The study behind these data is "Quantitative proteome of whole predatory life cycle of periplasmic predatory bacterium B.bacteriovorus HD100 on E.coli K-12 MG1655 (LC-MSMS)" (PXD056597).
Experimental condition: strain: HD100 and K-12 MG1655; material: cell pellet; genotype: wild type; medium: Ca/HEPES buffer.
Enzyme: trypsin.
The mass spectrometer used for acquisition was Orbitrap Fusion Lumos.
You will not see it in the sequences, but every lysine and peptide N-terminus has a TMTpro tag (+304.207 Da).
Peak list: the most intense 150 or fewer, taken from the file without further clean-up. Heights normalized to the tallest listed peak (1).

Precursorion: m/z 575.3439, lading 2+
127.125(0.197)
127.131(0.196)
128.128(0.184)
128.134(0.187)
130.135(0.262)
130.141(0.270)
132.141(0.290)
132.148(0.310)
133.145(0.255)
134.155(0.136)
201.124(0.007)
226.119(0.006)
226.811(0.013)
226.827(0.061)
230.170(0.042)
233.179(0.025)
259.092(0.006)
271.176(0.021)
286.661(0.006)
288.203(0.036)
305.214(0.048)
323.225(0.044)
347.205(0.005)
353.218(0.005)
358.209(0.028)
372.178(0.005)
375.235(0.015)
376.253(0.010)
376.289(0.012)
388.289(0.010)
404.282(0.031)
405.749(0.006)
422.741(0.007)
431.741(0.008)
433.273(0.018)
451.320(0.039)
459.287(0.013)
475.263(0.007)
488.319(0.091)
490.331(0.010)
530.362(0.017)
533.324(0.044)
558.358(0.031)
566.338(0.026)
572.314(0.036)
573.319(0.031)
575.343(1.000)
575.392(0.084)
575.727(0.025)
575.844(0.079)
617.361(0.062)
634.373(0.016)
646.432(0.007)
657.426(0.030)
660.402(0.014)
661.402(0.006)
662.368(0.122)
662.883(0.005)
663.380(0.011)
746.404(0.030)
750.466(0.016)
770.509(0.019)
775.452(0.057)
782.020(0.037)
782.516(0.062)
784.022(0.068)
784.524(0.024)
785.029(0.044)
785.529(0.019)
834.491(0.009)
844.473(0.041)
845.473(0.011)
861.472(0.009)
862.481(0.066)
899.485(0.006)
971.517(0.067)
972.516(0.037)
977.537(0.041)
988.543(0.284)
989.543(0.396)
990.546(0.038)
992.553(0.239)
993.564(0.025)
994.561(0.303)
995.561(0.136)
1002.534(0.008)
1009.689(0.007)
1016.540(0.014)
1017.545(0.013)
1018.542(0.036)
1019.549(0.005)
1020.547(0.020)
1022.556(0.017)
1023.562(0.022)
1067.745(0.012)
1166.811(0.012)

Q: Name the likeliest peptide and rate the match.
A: VEELSLR
Confidence: 95%

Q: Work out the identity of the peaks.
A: y2 = 288.203 | y3 = 375.235 | y4 = 488.319 | y5 = 617.361 | y6 = 746.404 | b1 = 404.282 | b2 = 533.324 | b3 = 662.368 | b4 = 775.452 | b5 = 862.481 | y2-NH3 = 271.176 | y3-NH3 = 358.209 | b5-H2O = 844.473 | a1 = 376.289 | a3 = 634.373 | a5 = 834.491 | p-H2O++ = 566.338 | p++ = 575.343 | int(EEL) = 372.178 | intact tag = 305.214 | tag reporter = 127.125 | tag reporter = 127.131 | tag reporter = 128.128 | tag reporter = 128.134 | tag reporter = 130.135 | tag reporter = 130.141 | tag reporter = 132.141 | tag reporter = 132.148 | tag reporter = 133.145 | tag reporter = 134.155 | p++ M+1 = 575.844 | b5-H2O M+1 = 845.473

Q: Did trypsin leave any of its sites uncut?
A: No site was missed.

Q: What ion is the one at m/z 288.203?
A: m/z 288.203 = y2; the last 2 residues (LR), charge 1+.

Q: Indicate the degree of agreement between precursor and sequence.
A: The m/z calculates to 575.3436, so the error is +0.6 ppm.

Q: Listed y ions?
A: y2, y3, y4, y5 and y6.